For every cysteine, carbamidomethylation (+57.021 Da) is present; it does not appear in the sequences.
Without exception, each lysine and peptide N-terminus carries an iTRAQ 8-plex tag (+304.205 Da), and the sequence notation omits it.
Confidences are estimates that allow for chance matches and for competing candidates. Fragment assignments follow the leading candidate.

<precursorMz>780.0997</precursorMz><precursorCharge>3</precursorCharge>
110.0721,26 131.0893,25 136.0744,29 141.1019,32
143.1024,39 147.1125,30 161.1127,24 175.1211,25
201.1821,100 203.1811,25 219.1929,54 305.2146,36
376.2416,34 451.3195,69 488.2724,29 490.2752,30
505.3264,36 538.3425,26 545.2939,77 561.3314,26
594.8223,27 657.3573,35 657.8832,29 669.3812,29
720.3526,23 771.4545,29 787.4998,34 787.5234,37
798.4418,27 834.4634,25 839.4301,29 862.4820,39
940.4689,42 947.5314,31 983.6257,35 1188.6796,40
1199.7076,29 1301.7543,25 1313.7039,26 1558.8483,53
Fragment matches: 451.3195 = y1, 538.3425 = y2, 669.3812 = y3, 787.4998 = b4, 983.6257 = b6, 1199.7076 = b8
Match: RLNVPVSENIDGAMSK
Confidence: 90%
Calculated mass: 2337.2936 Da; Explained intensity: 16%; Bond coverage: 6 of 15; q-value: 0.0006; Residues the ladder does not order: R1-V4, P5-V6, S7-E8, N9-A13

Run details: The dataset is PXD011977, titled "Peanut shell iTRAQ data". The material is from Arachis hypogaea. Conditions of this sample: run type: fraction series; material: shell; extract: high-pH reversed-phase peptide fraction; itraq channels: mixed treatment conditions. Digestion of the proteins employed trypsin. Spectrometer: TripleTOF 5600.